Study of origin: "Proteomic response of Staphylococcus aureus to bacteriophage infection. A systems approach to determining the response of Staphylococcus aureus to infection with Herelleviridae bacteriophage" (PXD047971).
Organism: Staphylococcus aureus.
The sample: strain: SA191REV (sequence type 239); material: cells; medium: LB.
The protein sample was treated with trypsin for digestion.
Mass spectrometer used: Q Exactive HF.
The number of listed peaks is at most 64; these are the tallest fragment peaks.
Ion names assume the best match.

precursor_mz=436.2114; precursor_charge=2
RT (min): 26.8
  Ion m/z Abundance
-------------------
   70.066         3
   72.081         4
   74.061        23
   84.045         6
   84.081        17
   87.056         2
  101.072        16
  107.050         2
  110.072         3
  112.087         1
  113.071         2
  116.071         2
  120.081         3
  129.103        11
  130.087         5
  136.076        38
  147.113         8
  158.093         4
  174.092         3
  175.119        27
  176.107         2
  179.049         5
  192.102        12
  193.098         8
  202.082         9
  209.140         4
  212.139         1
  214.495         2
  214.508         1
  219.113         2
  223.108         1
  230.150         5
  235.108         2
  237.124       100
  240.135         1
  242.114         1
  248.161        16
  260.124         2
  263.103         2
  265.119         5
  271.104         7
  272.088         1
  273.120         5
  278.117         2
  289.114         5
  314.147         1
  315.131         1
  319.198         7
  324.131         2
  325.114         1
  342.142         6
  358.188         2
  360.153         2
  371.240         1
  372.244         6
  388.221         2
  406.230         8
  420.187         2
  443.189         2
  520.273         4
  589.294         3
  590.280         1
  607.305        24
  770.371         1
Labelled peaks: [(74.06, "a1"), (84.08, "imm(K-NH3)"), (87.06, "imm(N)"), (129.10, "y1-H2O"), (130.09, "y1-NH3"), (136.08, "imm(Y)"), (147.11, "y1"), (202.08, "internal-SN"), (230.15, "y2-H2O"), (237.12, "a2"), (242.11, "internal-SAT-H2O"), (248.16, "y2"), (260.12, "internal-SAT"), (265.12, "b2"), (271.10, "internal-SNS-H2O"), (273.12, "internal-NSA"), (289.11, "internal-SNS"), (319.20, "y3"), (360.15, "internal-SNSA"), (388.22, "y4-H2O"), (406.23, "y4"), (520.27, "y5"), (589.29, "y6-H2O"), (590.28, "y6-NH3"), (607.31, "y6"), (770.37, "y7")]
Peptide matches:
  TYSNSATK (0.99)
PTMs: none | Elemental formula: C36H58N10O15 | Intensity explained: 68% | Cleavages seen: 7 of 7 | Protein's organism: Staphylococcus aureus | Measured neutral mass: 870.408 Da | Residues whose order the peaks leave open: none